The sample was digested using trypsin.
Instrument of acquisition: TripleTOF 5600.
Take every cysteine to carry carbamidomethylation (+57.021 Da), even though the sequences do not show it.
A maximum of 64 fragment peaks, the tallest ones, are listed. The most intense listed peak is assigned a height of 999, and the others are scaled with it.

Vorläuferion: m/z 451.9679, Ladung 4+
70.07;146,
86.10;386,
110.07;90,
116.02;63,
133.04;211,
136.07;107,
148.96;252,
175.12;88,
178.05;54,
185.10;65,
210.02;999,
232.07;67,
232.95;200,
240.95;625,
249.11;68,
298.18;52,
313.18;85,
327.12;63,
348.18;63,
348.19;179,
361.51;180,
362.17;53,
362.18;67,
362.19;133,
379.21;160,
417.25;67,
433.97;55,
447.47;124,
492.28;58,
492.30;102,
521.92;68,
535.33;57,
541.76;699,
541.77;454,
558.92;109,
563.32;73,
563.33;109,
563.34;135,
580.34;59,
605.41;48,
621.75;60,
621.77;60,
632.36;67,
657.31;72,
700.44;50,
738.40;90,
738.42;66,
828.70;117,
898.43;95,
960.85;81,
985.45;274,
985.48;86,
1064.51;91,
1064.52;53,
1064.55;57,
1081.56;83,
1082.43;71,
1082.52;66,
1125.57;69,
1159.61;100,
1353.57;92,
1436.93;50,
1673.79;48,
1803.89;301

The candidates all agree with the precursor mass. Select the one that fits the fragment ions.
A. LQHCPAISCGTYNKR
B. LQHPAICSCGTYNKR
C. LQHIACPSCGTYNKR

Option C.

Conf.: firm
Fragment matches:
70.07 immonium P
86.10 immonium L/I
110.07 immonium H
136.07 immonium Y
361.51 y9^3+
362.18 b6^2+
379.21 b3
417.25 y3
447.47 p-H2O^4+
492.30 b4
521.92 y13^3+
541.76 y9^2+
563.33 b5
621.77 y10^2+
738.40 y6
898.43 y7
985.45 y8
1064.51 y9-H2O
1082.52 y9
1673.79 y14-H2O